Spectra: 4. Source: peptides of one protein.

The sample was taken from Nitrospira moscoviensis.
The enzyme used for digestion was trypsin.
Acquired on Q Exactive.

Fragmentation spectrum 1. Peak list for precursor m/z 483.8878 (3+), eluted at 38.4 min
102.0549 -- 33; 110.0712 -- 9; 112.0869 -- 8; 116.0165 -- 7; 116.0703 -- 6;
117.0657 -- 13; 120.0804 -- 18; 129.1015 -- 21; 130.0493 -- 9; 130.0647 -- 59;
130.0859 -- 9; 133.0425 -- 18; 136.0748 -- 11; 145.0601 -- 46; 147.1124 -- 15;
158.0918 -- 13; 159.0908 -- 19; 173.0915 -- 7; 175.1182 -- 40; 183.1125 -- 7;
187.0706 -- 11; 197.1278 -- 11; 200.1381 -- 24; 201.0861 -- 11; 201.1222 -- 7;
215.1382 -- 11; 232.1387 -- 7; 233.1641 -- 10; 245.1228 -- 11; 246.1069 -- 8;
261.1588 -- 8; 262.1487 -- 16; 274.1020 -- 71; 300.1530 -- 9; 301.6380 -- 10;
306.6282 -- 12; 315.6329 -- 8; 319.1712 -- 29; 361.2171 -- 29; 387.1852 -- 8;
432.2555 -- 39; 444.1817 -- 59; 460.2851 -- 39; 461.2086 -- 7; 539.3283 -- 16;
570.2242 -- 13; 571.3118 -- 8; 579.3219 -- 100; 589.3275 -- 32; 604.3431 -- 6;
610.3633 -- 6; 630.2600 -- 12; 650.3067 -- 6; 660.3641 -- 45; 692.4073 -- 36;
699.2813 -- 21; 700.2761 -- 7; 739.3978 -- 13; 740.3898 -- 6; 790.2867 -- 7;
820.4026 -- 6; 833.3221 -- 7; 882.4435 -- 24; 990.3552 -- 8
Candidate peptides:
1. RDGDWC(+57.02)AEVVSR (99%)
Peak identities: E immonium at 102.0549, R-NH3 immonium at 112.0869, C(cam) immonium at 133.0425, y1-NH3 at 158.0918, W immonium at 159.0908, y1 at 175.1182, y2-NH3 at 245.1228, y2 at 262.1487, internal AEV at 300.1530, b5-H2O++ at 306.6282, b5++ at 315.6329, y3 at 361.2171, b4 at 444.1817, y4 at 460.2851, y5-H2O at 571.3118, y5 at 589.3275, b5 at 630.2600, y6 at 660.3641, b6 at 790.2867
Likely co-fragmented peptide: SGEIFLSGR (2+, m/z 483.25): b2 at 145.0601, y2 at 232.1387, b3 at 274.1020, y3 at 319.1712, b4 at 387.1852, y4 at 432.2555, y5 at 579.3219, y6 at 692.4073

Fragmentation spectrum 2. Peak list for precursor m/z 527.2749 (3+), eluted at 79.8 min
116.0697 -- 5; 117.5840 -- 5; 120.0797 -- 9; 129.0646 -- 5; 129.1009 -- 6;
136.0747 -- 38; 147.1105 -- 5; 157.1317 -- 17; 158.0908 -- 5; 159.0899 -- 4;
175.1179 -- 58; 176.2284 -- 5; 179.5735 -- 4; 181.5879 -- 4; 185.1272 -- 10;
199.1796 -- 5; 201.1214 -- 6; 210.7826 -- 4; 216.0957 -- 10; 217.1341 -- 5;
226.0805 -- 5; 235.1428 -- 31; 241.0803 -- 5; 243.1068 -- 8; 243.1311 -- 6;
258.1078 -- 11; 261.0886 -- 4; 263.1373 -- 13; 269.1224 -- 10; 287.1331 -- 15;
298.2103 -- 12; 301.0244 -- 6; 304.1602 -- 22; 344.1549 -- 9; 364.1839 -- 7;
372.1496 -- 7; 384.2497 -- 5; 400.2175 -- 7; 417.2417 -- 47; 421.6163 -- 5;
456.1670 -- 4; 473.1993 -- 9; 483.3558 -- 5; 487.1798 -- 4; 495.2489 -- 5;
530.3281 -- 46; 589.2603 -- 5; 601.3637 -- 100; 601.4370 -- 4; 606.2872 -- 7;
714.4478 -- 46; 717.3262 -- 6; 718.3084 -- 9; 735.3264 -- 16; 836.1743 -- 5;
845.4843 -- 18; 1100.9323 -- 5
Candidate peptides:
1. YVTNQEMIALIER (99%)
Peak identities: Y immonium at 136.0747, internal IA-CO at 157.1317, y1-NH3 at 158.0908, y1 at 175.1179, internal IA at 185.1272, internal VT at 201.1214, internal TN at 216.0957, a2 at 235.1428, internal NQ at 243.1068, internal IE at 243.1311, internal QE at 258.1078, internal EM at 261.0886, b2 at 263.1373, y2-NH3 at 287.1331, internal IAL at 298.2103, y2 at 304.1602, internal TNQ at 344.1549, b3 at 364.1839, internal NQE at 372.1496, y3-NH3 at 400.2175, y3 at 417.2417, internal TNQE at 473.1993, y4 at 530.3281, b5-NH3 at 589.2603, y5 at 601.3637, b5 at 606.2872, y6 at 714.4478, b6-NH3 at 718.3084, b6 at 735.3264, y7 at 845.4843

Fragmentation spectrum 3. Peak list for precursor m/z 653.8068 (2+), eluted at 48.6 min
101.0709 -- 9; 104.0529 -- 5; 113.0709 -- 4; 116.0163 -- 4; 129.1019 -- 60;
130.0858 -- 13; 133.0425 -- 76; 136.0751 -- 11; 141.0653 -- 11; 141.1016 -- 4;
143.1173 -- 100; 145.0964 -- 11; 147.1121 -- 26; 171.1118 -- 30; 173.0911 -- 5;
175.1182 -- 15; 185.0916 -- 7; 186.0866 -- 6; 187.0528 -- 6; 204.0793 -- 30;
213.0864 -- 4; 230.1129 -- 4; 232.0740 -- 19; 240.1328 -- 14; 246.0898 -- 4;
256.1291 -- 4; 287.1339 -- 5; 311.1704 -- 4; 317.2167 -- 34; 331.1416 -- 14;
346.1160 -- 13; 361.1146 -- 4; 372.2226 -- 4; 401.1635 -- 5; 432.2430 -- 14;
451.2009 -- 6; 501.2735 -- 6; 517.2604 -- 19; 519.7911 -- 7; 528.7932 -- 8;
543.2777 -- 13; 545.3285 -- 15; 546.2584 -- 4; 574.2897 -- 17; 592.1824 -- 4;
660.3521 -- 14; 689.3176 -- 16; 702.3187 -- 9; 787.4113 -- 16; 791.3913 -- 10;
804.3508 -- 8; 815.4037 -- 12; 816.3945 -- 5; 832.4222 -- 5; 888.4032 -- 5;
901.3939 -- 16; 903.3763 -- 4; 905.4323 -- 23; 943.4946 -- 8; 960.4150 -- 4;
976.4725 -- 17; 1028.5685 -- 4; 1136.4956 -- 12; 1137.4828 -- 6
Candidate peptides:
1. AVC(+57.02)ANMDLDGIK (99%)
Peak identities: M immonium at 104.0529, y1-H2O at 129.1019, y1-NH3 at 130.0858, C(cam) immonium at 133.0425, a2 at 143.1173, y1 at 147.1121, b2 at 171.1118, y3 at 317.2167, b3 at 331.1416, internal C(+57.02)AN at 346.1160, internal NMD at 361.1146, internal DLDG at 401.1635, y4 at 432.2430, y5 at 545.3285, y6 at 660.3521, y7 at 791.3913, y8-NH3 at 888.4032, y8 at 905.4323, y9 at 976.4725, y10 at 1136.4956

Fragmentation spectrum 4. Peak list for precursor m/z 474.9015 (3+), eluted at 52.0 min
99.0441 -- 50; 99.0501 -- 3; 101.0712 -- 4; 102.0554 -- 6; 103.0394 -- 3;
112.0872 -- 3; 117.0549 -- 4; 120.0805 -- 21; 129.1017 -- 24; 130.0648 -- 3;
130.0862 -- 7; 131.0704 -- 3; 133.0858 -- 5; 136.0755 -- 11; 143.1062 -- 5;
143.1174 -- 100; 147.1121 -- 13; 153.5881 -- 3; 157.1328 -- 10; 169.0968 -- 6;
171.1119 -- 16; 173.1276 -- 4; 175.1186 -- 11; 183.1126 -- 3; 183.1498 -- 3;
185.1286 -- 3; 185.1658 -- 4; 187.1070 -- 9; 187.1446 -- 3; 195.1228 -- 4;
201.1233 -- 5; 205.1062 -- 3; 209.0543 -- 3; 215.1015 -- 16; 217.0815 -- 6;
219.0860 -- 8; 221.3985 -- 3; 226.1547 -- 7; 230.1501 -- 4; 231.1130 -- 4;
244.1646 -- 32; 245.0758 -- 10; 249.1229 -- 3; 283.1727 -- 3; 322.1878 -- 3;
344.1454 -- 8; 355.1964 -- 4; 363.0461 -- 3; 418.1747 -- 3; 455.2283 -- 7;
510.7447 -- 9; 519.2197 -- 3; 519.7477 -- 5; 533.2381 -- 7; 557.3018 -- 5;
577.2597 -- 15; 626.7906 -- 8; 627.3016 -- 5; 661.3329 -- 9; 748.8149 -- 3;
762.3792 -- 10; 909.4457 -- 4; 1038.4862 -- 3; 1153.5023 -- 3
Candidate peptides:
1. GLVDEFTKC(+57.02)EPK (99%)
Peak identities: E immonium at 102.0554, F immonium at 120.0805, y1-H2O at 129.1017, y1-NH3 at 130.0862, a2 at 143.1174, y1 at 147.1121, b2 at 171.1119, y3++ at 187.1070, internal VD at 215.1015, internal DE-CO at 217.0815, y2-H2O at 226.1547, internal TK at 230.1501, internal FT-H2O at 231.1130, y2 at 244.1646, internal DE at 245.0758, internal FT at 249.1229, internal VDE at 344.1454, y3-H2O at 355.1964, internal KC(+57.02)E at 418.1747, y7++ at 455.2283, y8-H2O++ at 510.7447, internal TKC(+57.02)E at 519.2197, y8++ at 519.7477, y4 at 533.2381, y9++ at 577.2597, y10++ at 626.7906, y5 at 661.3329, y7 at 909.4457, y8 at 1038.4862, y9 at 1153.5023

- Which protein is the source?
  Putative Ferredoxin-NADP(+) reductase (NITMOv2_2087, A0A0K2GCC5).

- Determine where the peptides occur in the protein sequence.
  AVCANMDLDGIK (194-205), GLVDEFTKCEPK (228-239), RDGDWCAEVVSR (367-378), YVTNQEMIALIER (435-447).

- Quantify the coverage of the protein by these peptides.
  Of the 450 residues in the protein, the peptides cover 49, or 11%.